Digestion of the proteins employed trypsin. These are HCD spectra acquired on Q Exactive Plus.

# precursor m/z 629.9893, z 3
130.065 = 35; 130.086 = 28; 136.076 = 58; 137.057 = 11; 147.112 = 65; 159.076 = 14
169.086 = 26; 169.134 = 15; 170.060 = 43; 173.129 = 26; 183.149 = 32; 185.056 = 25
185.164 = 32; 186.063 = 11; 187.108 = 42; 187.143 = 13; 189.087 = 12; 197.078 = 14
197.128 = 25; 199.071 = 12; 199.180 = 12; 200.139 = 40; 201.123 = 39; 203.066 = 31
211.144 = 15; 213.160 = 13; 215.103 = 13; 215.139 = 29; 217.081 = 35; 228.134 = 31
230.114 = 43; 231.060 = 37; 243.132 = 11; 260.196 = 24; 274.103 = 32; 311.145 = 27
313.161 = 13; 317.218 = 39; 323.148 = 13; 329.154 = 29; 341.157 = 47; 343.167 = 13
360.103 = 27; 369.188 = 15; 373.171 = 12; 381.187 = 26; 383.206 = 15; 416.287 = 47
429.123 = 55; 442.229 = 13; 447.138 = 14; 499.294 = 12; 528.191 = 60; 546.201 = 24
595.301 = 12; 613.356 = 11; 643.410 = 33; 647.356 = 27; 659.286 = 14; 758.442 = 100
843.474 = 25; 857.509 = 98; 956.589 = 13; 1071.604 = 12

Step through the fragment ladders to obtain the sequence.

Precursor m/z 629.9893, charge 3+, neutral mass 1886.946 Da.

y series, read from the C-terminus, beginning at water plus a proton (19.018):
y1 147.112: +128.094 = K
y3 317.218: +170.106 = a gap that fits A + V, or G + L/I (order open)
y4 416.287: +99.069 = V
y6 643.410: +227.123 = a gap that fits A + R, or L/I + N, or Q + V (order open)
y7 758.442: +115.032 = D
y8 857.509: +99.067 = V
y9 956.589: +99.080 = V
y10 1071.604: +115.015 = D
Gap from the last y ion to MH+: 816.35 = a gap, left open

b series (read from the N-terminus; start 1.007, a proton):
b2 231.060: +230.053 = maybe D + D
b3 360.103: +129.043 = E
b4 447.138: +87.035 = S
b5 546.201: +99.063 = V
b6 659.286: +113.085 = L/I

From b 659.286, y 1071.604 and the neutral mass: 158.07 = a gap that fits A + S, or G + T (order open)

Putting the steps together: (230.053 Da)ESVL(158.07 Da)DVVD(227.123 Da)V(170.106 Da)K. This is not a full sequence. Any L could be I.

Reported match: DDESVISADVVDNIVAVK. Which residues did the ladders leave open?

DD accounts for the 230.053 gap (calc. 230.054).
SA accounts for the 158.07 gap (calc. 158.069).
NI accounts for the 227.123 gap (calc. 227.127).
AV accounts for the 170.106 gap (calc. 170.106).
The peptide's calculated mass is 1886.947 Da.

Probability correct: 99%
Fragment assignments:
m/z 130.086: y1-17
m/z 147.112: y1
m/z 203.066: a2
m/z 231.060: b2
m/z 274.103: int. SAD
m/z 317.218: y3
m/z 360.103: b3
m/z 373.171: int. SADV
m/z 416.287: y4
m/z 429.123: b4-18
m/z 442.229: int. VDNI
m/z 447.138: b4
m/z 528.191: b5-18
m/z 546.201: b5
m/z 643.410: y6
m/z 659.286: b6
m/z 758.442: y7
m/z 857.509: y8
m/z 956.589: y9
m/z 1071.604: y10